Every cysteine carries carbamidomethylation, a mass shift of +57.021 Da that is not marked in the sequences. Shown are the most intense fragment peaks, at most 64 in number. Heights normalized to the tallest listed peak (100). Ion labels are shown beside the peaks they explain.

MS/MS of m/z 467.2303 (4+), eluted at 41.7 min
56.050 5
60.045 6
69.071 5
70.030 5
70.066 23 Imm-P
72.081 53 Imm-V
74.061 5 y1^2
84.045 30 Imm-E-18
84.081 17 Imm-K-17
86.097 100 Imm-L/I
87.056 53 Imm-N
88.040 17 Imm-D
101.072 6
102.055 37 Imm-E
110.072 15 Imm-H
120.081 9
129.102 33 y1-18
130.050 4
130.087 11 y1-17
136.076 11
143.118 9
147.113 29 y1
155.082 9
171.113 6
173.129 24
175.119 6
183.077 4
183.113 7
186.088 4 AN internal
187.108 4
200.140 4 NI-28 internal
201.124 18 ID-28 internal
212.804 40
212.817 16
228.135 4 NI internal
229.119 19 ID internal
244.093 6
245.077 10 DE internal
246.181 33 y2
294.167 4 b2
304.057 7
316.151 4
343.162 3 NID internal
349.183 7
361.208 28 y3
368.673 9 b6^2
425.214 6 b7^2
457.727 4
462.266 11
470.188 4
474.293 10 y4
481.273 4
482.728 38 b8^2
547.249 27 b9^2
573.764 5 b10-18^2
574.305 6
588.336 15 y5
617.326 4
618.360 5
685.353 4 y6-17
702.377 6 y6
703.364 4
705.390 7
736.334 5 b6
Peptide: HRTPDEIDEANNIDVK (99%)
PTMs: none
Calculated mass: 1864.8915 Da
Error: +0.3 ppm
Share of listed intensity explained: 73%
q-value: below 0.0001
Source protein: Cytochrome b-c1 complex subunit Rieske, mitochondrial (CNAG_02315, J9VM14)
Residues: 182-197
Organism: Cryptococcus neoformans

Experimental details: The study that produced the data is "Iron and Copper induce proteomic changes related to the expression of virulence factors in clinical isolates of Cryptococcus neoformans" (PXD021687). Material from Cryptococcus neoformans VNI was analysed. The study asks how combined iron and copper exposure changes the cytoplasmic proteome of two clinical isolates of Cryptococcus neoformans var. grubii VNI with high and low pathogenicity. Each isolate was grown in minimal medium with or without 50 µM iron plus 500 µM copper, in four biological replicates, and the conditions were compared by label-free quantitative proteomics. Sample conditions: strain: clinical isolate 2807 (VNI); material: cytoplasmic protein extract of yeast cells; medium: minimal medium. Protease used: trypsin. For these measurements the instrument was Q Exactive HF.